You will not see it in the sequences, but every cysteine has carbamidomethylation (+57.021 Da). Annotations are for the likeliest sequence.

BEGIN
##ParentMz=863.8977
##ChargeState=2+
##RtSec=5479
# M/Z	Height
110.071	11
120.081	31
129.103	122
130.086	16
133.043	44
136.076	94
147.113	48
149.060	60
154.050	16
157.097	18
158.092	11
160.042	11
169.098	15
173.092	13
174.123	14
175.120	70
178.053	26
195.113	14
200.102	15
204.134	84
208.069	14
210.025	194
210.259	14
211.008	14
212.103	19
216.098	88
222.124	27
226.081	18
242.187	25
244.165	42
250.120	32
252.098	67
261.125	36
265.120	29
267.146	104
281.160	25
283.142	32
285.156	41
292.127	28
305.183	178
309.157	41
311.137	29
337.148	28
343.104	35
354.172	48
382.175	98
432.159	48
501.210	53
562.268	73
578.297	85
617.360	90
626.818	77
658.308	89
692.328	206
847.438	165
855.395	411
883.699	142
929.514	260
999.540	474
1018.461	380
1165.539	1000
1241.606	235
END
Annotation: 120.081 (imm F), 129.103 (a1), 130.086 (y1-NH3), 133.043 (imm C(cam)), 136.076 (imm Y), 147.113 (y1), 204.134 (y2), 267.146 (b2-H2O), 285.156 (b2), 305.183 (y3), 311.137 (internal-YF), 382.175 (b3-NH3), 562.268 (b4), 578.297 (y5), 855.395 (y7), 1018.461 (y8), 1165.539 (y9)
ID: K[Formyl]QNYFYYNCLTGK
Confidence: medium, 75%
Next best: [Formyl]-KQNYFYYNCLTGK - very low, 15%
The fragments leave the site open.
Protein match: Betaine lipid synthase (BTA1, Q6DN05)
Location: 524-536

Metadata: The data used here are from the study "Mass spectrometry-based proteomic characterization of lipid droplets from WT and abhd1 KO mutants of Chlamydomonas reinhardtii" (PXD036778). Source species: Chlamydomonas reinhardtii. Conditions of this sample: material: isolated lipid droplets; treatment: nitrogen starvation; genotype: abhd1-1 knockout. Cleaved with trypsin. Instrument of acquisition: Q Exactive HF.